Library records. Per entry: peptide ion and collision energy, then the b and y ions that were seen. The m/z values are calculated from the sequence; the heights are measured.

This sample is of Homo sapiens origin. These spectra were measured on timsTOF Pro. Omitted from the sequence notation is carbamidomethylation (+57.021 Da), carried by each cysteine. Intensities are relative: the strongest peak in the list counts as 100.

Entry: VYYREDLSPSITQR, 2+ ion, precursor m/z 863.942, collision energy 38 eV
1145.580 27 = y10
826.373 44 = b6
788.426 85 = y7
701.394 100 = y6
582.303 56 = b4

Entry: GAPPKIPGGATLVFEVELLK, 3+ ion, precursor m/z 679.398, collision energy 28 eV
1663.905 31 = b17
1261.740 30 = y11
1159.683 17 = b13
1089.655 21 = y9
1060.615 67 = b12
976.571 20 = y8
954.564 30 = y18²⁺
947.531 21 = b11
945.540 35 = b19²⁺
877.503 52 = y7
846.483 16 = b10
736.922 44 = y14²⁺
730.435 9 = y6
718.425 35 = b8
718.401 60 = b15²⁺
688.395 7 = y13²⁺
601.392 22 = y5
580.345 60 = b13²⁺
564.350 33 = b6
545.331 19 = y9²⁺
530.811 68 = b12²⁺
502.324 16 = y4
488.789 24 = y8²⁺
474.269 22 = b11²⁺
388.227 100 = b9²⁺
373.281 44 = y3

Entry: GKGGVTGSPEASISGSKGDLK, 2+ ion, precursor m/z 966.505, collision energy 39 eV
1689.865 11 = y18
1533.776 11 = y16
1432.728 11 = y15
1372.670 26 = b16
1288.674 100 = y13
791.426 61 = y8
432.245 55 = y4

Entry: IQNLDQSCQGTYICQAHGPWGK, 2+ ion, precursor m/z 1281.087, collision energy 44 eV
1087.484 43 = b9
799.394 53 = b7
584.304 36 = b5
544.288 76 = y5
356.193 100 = b3

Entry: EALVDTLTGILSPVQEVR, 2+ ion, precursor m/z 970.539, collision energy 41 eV
1527.838 14 = y14
1412.811 36 = y13
1311.763 23 = y12
1213.667 16 = b12
1198.679 33 = y11
1126.635 18 = b11
1097.631 100 = y10
1040.610 27 = y9
1013.551 33 = b10
927.526 46 = y8
900.467 44 = b9
843.446 42 = b8
814.442 97 = y7
742.398 33 = b7
727.410 33 = y6
629.314 36 = b6
531.289 37 = y4
528.266 30 = b5
413.239 34 = b4
403.230 38 = y3
314.171 41 = b3

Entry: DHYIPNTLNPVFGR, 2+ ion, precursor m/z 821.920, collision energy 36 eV
1411.700 18 = b12
1390.748 25 = y12
1227.684 40 = y11
1165.564 15 = b10
1114.600 66 = y10
1068.511 18 = b9
1017.548 18 = y9
954.468 15 = b8
689.373 32 = y6
575.330 29 = y5
529.241 100 = b4
416.156 80 = b3
379.209 26 = y3
253.093 55 = b2